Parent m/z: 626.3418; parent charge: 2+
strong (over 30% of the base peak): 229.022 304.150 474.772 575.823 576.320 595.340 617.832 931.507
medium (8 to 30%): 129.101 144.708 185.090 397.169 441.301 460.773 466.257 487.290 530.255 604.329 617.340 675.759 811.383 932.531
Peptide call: KRRPPSPEPST
Confidence: 90%
Modifications: none
Chemical formula: C53H90N18O17
Error: -3.3 ppm
Cleavages seen: 2 of 10
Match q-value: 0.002
Protein: Spectrin beta chain, non-erythrocytic 1 (SPTBN1, Q01082)
Protein's organism: Homo sapiens
Observed mass: 1250.669 Da
Residues whose order the peaks leave open: K1-R3, P4-E8, P9-T11
Peak identities: 185.090 = internal-PS, 304.150 = y3, 441.301 = b3, 466.257 = b8-NH3^2, 474.772 = b8^2, 617.340 = precursor-H2O^2, 617.832 = precursor-NH3^2, 811.383 = y8, 931.507 = b8-NH3

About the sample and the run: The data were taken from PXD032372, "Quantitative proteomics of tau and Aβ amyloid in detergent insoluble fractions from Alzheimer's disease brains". The sample was obtained from Homo sapiens. Sample details: material: frontal cortex; clinical group: Alzheimer's disease. The sample was digested using Lys-N. Acquisition details: instrument Orbitrap Eclipse, fragmentation HCD.